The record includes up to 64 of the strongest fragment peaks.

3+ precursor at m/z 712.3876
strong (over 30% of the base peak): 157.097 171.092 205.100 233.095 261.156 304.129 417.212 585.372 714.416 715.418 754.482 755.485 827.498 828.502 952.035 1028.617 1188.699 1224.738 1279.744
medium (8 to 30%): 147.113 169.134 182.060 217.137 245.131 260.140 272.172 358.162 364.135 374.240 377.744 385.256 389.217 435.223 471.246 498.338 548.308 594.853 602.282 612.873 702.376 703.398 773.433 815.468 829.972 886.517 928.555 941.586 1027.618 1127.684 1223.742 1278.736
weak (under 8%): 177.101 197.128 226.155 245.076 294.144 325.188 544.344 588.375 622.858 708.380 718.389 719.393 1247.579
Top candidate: TMMLLDEIPKDFLTIINK (confident, 99%)
Modified residues: none
Formula: C97H163N21O28S2
Matched intensity: 32%
Bond coverage: 9 of 17
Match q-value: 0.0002
Order taken from the database: T1-M2, D6-I8, P9-L13, T14-I15
Explained peaks: y1 = 147.113; y2 = 261.156; y3 = 374.240; y5 = 588.375; y10 = 1188.699; y10++ = 594.853; y13++ = 773.433; y14++ = 829.972; y15++ = 886.517; y16++ = 952.035; b2 = 233.095; b3 = 364.135; a2 = 205.100; int LDE = 358.162; int LLDE = 471.246

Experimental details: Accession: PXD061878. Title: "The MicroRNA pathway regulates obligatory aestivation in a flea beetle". In terms of species, the sample is from Psylliodes chrysocephalus. The sample: material: whole body, adult females (pool of 4). The protease here was trypsin. Instrument = Q Exactive; fragmentation = HCD.